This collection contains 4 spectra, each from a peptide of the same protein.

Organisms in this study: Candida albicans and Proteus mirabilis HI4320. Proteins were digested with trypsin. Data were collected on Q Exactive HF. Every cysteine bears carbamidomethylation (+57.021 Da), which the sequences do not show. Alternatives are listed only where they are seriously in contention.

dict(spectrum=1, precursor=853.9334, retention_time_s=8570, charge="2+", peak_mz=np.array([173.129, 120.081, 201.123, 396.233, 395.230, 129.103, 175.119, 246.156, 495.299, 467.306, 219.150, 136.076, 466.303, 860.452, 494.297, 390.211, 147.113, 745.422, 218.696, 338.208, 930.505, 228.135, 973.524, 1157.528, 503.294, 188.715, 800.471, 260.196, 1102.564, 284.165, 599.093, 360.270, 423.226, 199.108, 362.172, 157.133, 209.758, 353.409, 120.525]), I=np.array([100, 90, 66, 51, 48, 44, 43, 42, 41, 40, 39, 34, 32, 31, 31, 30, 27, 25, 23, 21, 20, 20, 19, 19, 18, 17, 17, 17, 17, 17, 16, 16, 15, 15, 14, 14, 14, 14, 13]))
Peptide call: TVLGSM(ox)ELDEILSQR
ID confidence: near certain
Other possibilities: none close
Fragment ions:
y(1): 175.119
y(3): 390.211
y(4): 503.294
y(6): 745.422
y(7): 860.452
y(8): 973.524
y(9): 1102.564
b(2): 201.123
a(2): 173.129

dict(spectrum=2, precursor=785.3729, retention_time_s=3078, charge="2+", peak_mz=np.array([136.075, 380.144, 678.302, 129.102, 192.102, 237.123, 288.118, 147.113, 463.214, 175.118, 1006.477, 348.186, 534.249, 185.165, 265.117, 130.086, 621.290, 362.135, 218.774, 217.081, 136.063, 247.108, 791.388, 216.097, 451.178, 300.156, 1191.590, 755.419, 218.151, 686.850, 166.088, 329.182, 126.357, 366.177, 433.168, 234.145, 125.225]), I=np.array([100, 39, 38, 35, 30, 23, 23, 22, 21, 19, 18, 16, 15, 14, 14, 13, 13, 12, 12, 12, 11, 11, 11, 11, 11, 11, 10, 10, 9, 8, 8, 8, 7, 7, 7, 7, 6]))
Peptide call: YTDALSQIGSADNSK
ID confidence: near certain
Other possibilities: none close
Fragment ions:
y(1): 147.113
y(2): 234.145
y(3): 348.186
y(4): 463.214
y(5): 534.249
y(7): 678.302
y(8): 791.388
y(10): 1006.477
b(2): 265.117
b(3): 380.144
b(4): 451.178
y(1)-H2O: 129.102
y(1)-NH3: 130.086
b(2)-H2O: 247.108
b(3)-H2O: 362.135
b(4)-H2O: 433.168
a(2): 237.123
internal-SQ: 216.097
internal-TD: 217.081
internal-TDA: 288.118
internal-DAL: 300.156
internal-LSQ: 329.182
Imm-Y: 136.075

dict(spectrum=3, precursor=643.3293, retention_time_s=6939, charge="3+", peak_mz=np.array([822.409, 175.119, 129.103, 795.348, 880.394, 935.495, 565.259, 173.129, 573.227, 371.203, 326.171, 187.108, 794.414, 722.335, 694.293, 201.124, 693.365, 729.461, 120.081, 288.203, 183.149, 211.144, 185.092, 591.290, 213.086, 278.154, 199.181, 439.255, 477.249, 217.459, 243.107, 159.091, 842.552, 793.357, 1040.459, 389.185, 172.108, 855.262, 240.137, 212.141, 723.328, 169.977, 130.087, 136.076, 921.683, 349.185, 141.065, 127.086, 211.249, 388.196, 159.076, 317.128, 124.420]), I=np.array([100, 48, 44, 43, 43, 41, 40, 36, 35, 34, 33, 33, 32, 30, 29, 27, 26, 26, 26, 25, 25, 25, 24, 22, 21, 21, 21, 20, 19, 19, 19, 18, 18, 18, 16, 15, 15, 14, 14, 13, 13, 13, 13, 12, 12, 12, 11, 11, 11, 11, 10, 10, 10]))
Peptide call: DVRPPQELISAMNAQMK
ID confidence: near certain
Other possibilities: none close
Fragment ions:
y(2): 278.154
y(4): 477.249
y(5): 591.290
y(6): 722.335
y(7): 793.357
y(8): 880.394
b(3): 371.203
b(6): 693.365
b(7): 822.409
b(8): 935.495
y(1)-H2O: 129.103
y(1)-NH3: 130.087
y(3)-NH3: 389.185
a(2): 187.108
a(7): 794.414
internal-AMN: 317.128

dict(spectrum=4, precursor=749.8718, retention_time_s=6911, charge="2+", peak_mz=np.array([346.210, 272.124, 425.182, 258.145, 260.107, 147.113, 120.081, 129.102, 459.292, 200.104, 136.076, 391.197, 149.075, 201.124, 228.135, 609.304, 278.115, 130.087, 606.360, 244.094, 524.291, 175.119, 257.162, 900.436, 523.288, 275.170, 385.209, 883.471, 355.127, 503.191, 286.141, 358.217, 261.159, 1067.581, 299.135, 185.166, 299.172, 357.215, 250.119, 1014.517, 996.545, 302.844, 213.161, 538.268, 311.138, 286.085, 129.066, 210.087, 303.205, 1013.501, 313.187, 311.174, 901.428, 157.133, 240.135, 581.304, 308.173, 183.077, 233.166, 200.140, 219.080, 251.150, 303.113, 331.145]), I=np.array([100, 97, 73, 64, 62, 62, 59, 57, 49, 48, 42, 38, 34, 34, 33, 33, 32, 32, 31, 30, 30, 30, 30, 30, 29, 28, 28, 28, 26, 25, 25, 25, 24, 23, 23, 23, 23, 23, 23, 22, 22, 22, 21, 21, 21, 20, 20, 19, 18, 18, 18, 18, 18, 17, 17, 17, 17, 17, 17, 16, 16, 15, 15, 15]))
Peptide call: GDMQAINYFIAQK
ID confidence: near certain
Other possibilities: none close
Fragment ions:
y(1): 147.113
y(2): 275.170
y(3): 346.210
y(4): 459.292
y(5): 606.360
y(6)^2+: 385.209
y(7): 883.471
y(8): 996.545
y(9): 1067.581
b(5): 503.191
y(1)-H2O: 129.102
y(1)-NH3: 130.087
y(2)-H2O: 257.162
y(2)-NH3: 258.145
b(3)-H2O: 286.085
internal-AIN: 299.172
internal-QAI: 313.187
internal-MQA: 331.145
internal-INY: 391.197
internal-NYF: 425.182
internal-INYF: 538.268
Imm-F: 120.081
Imm-Y: 136.076

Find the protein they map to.
Protein QmcA (PMI2170, B4F1N8, Proteus mirabilis).

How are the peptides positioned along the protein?
TVLGSMELDEILSQR (118-132), DVRPPQELISAMNAQMK (161-177), GDMQAINYFIAQK (246-258), YTDALSQIGSADNSK (259-273).

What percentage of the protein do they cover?
20% of the protein: 60 of 307 residues.